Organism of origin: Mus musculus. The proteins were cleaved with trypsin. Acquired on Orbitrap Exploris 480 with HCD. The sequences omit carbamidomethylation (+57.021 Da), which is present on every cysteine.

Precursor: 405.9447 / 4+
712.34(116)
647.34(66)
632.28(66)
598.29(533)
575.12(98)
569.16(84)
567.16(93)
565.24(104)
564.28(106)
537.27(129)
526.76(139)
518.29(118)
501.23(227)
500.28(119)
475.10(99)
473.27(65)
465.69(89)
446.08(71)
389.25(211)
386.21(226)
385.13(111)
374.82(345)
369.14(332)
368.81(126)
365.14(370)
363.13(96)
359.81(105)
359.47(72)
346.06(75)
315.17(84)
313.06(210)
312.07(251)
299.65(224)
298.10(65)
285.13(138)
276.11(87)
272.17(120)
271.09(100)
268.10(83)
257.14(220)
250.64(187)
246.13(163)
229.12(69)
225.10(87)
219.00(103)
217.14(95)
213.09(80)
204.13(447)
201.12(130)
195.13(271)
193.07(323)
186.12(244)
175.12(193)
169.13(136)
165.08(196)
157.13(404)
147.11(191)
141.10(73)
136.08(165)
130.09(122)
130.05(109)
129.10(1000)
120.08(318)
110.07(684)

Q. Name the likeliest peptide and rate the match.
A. ALSCHPDKNPDNPR [0.99]

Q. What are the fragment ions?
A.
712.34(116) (y(6))
647.34(66) (?)
632.28(66) (?)
598.29(533) (y(5))
575.12(98) (?)
569.16(84) (?)
567.16(93) (?)
565.24(104) (?)
564.28(106) (?)
537.27(129) (?)
526.76(139) (y(9)²⁺)
518.29(118) (?)
501.23(227) (?)
500.28(119) (?)
475.10(99) (?)
473.27(65) (?)
465.69(89) (?)
446.08(71) (?)
389.25(211) (?)
386.21(226) (y(3))
385.13(111) (internal SCH)
374.82(345) (?)
369.14(332) (?)
368.81(126) (?)
365.14(370) (?)
363.13(96) (?)
359.81(105) (?)
359.47(72) (?)
346.06(75) (?)
315.17(84) (?)
313.06(210) (?)
312.07(251) (?)
299.65(224) (y(5)²⁺)
298.10(65) (?)
285.13(138) (?)
276.11(87) (?)
272.17(120) (y(2))
271.09(100) (?)
268.10(83) (?)
257.14(220) (?)
250.64(187) (?)
246.13(163) (?)
229.12(69) (?)
225.10(87) (?)
219.00(103) (?)
217.14(95) (?)
213.09(80) (?)
204.13(447) (?)
201.12(130) (?)
195.13(271) (?)
193.07(323) (?)
186.12(244) (?)
175.12(193) (y(1))
169.13(136) (?)
165.08(196) (?)
157.13(404) (a(2))
147.11(191) (?)
141.10(73) (?)
136.08(165) (?)
130.09(122) (?)
130.05(109) (?)
129.10(1000) (?)
120.08(318) (?)
110.07(684) (immonium H)